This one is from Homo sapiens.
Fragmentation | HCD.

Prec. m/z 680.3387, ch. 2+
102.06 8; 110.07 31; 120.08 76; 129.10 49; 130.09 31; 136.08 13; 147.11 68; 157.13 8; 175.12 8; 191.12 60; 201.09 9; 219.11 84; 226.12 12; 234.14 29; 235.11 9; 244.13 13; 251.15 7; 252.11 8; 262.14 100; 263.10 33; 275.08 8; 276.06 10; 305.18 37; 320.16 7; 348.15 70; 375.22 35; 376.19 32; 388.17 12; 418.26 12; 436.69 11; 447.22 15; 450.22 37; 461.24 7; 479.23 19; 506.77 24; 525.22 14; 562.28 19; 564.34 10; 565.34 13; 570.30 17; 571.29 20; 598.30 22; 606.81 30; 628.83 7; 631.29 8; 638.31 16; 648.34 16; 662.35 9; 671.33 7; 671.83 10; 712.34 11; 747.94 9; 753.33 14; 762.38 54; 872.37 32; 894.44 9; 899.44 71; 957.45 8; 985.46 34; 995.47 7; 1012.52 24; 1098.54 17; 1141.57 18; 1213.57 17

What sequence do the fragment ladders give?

For the precursor at m/z 680.3387 in charge state 2+, the neutral mass is 1358.663 Da.

y ions in order from the C-terminus, measured from water plus a proton (19.018):
y1 147.11: +128.09 = K
y2 262.14: +115.03 = D
y3 375.22: +113.08 = L/I
y5 648.34: +273.12 = tentatively C(+57.02) + L/I, or S + W, order unknown
y6 762.38: +114.04 = N
y7 899.44: +137.06 = H
y8 1012.52: +113.08 = L/I
y9 1141.57: +129.05 = E
Taking the last y ion from MH+ leaves 218.10 = tentatively A + F, order unknown

In the b series, reading runs from the N-terminus and begins at a proton (1.007):
b2 219.11: +218.10 = tentatively A + F, order unknown
b3 348.15: +129.04 = E
b4 461.24: +113.09 = L/I
b5 598.30: +137.06 = H
b6 712.34: +114.04 = N
b7 872.37: +160.03 = C(+57.02)
b8 985.46: +113.09 = L/I
b9 1098.54: +113.08 = L/I
b10 1213.57: +115.03 = D
The gap from the last b ion to the whole peptide (MH+, less water) is 128.09, which corresponds to K

Combined: (218.10 Da)ELHNC(+57.02)LLDK. These steps give only the mass of each gap. I and L are not distinguished.

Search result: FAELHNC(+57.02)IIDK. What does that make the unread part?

218.10 = FA (calculated 218.106)
The whole peptide comes to 1358.665 Da, against 1358.663 measured.

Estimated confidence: 99%
Identified fragments:
262.14: y2
219.11: b2
120.08: imm. F
899.44: y7
348.15: b3
147.11: y1
191.12: a2
762.38: y6
129.10: y1-H2O
450.22: y7++
375.22: y3
985.46: b8
872.37: b7
130.09: y1-NH3
110.07: imm. H
606.81: y10++
506.77: y8++
1012.52: y8
598.30: b5
571.29: y9++
562.28: y9-H2O++
1141.57: y9
1098.54: b9
570.30: a5
1213.57: b10
648.34: y5
525.22: LHNC(+57.02) internal
244.13: y2-H2O
388.17: NC(+57.02)I internal
436.69: b7++
712.34: b6
671.83: prec-NH3++
201.09: AE internal
275.08: NC(+57.02) internal
102.06: imm. E
252.11: HN internal
957.45: a8
461.24: b4
251.15: LH internal
671.33: prec-H2O++
320.16: a3